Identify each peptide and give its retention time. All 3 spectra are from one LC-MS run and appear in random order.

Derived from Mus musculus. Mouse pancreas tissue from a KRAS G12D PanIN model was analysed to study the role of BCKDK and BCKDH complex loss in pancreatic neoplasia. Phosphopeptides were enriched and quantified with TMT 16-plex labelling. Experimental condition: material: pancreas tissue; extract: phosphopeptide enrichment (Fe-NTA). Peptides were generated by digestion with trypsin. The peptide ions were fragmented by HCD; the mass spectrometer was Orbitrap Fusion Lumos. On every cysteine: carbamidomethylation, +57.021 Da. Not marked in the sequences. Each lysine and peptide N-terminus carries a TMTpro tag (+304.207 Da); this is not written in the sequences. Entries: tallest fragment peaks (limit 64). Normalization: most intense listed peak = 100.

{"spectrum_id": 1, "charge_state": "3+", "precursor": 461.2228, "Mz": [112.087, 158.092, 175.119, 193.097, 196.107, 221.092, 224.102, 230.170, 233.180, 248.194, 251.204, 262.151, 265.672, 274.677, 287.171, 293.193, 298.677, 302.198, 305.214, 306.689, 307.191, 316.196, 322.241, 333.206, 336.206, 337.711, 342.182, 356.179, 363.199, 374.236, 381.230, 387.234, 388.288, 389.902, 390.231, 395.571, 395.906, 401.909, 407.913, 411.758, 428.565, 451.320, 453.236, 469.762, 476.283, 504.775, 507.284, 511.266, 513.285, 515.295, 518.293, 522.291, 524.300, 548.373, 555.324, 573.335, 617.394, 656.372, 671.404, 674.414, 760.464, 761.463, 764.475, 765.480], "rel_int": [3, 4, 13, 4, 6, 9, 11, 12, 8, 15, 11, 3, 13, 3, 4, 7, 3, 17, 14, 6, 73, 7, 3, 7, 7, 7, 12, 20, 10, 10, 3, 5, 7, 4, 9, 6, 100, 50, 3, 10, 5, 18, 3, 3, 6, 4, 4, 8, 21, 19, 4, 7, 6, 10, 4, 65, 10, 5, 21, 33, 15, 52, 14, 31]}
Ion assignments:
y1: 175.119
y2: 262.151
y3: 363.199
y4: 476.283
y5: 573.335
y5^2+: 287.171
y1-NH3: 158.092
y5-H2O: 555.324
y6-H3PO4: 656.372
b2-H3PO4^2+: 265.672
b3-H3PO4^2+: 356.179
p-H3PO4^3+: 428.565
imm(R-NH3): 112.087
cleaved tag: 305.214
Sequence: S[Phospho]RT[Phospho]PLTSR
Posterior probability: 99%
Other possibilities: none in contention
RT: 34.9 min

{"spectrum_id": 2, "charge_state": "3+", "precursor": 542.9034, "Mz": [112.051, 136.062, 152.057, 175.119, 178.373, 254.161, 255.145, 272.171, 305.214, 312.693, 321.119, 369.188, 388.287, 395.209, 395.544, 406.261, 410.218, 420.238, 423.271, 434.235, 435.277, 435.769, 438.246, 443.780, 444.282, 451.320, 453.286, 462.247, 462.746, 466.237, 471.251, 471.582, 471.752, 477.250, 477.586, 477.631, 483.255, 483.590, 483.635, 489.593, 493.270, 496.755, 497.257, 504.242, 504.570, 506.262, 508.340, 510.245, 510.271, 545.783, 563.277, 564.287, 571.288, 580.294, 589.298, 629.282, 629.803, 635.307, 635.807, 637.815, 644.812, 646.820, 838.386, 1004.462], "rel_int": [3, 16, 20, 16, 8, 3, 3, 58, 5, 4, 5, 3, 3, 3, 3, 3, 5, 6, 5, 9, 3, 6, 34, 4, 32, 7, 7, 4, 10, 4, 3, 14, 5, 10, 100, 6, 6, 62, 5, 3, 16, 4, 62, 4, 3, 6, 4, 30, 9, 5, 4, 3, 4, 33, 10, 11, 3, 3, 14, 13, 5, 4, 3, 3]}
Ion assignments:
y1: 175.119
y2: 272.171
b2^2+: 312.693
b4^2+: 434.235
b5^2+: 462.746
y2-H2O: 254.161
y2-NH3: 255.145
y4-H3PO4: 438.246
b6-H3PO4^2+: 497.257
b7-H3PO4^2+: 545.783
b8-H3PO4^2+: 629.282
p-H3PO4^3+: 510.245
cleaved tag: 305.214
Sequence: YRNEGS[Phospho]PS[Phospho]PR
Posterior probability: 99%
Other possibilities: none in contention
RT: 32.4 min

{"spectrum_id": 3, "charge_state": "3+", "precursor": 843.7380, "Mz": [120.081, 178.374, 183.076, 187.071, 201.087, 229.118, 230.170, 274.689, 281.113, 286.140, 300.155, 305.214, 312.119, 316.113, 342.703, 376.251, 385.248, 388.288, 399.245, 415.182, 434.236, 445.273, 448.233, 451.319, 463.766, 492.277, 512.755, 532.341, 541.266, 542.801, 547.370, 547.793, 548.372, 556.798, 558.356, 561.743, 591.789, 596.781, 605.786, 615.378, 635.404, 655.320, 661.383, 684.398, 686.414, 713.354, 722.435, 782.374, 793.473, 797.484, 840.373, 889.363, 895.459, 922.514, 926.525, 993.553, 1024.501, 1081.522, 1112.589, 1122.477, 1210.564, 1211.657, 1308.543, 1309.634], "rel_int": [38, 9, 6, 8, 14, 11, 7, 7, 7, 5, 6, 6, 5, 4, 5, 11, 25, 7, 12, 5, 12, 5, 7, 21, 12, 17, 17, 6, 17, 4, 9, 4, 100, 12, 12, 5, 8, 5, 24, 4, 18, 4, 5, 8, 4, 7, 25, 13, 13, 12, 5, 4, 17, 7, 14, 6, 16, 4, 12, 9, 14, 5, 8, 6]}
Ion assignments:
y1: 451.319
y2: 548.372
y2^2+: 274.689
y3: 635.404
y4: 722.435
y5: 793.473
y6: 922.514
y7: 993.553
b1: 376.251
b4: 713.354
b7: 1122.477
b9: 1308.543
b2-H3PO4: 445.273
b3-H3PO4: 558.356
b4-H3PO4: 615.378
b5-H3PO4: 782.374
b6-H3PO4: 895.459
b7-H3PO4: 1024.501
b8-H3PO4: 1081.522
b9-H3PO4: 1210.564
b10-H3PO4: 1309.634
int EA-H2O: 183.076
int EG: 187.071
int EA: 201.087
int EV: 229.118
int GEV: 286.140
int LEG: 300.155
int EGE: 316.113
int EGEV: 415.182
cleaved tag: 305.214
Sequence: AS[Phospho]LGS[Phospho]LEGEVEAEASSPK
Posterior probability: 99%
Other possibilities: none in contention
RT: 150.0 min